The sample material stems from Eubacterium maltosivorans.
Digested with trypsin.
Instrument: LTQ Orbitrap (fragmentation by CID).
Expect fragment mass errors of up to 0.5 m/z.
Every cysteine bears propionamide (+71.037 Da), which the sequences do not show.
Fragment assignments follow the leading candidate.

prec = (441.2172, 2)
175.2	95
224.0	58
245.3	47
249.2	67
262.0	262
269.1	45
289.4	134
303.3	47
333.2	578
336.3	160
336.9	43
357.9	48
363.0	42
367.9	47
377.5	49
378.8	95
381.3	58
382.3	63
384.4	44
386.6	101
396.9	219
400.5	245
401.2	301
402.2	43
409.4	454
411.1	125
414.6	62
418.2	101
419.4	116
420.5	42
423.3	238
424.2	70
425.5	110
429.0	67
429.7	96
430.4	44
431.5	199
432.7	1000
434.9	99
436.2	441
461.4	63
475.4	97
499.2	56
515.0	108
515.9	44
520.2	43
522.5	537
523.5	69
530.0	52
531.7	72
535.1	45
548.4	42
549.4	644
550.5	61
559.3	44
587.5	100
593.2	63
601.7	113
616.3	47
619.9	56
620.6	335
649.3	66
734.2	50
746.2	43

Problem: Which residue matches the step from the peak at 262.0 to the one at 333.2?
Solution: Peak-to-peak difference 71.2; matches alanine (A), residue mass 71.0.

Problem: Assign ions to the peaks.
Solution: y1 = 175.2, y2 = 289.4, y3 = 436.2, y4 = 549.4, y5 = 620.6, b2 = 262.0, b3 = 333.2, b2-NH3 = 245.3, y3-H2O or a4 = 418.2, y4+i = 550.5

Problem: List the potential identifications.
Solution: M[+15.9949]NAIFNR - confident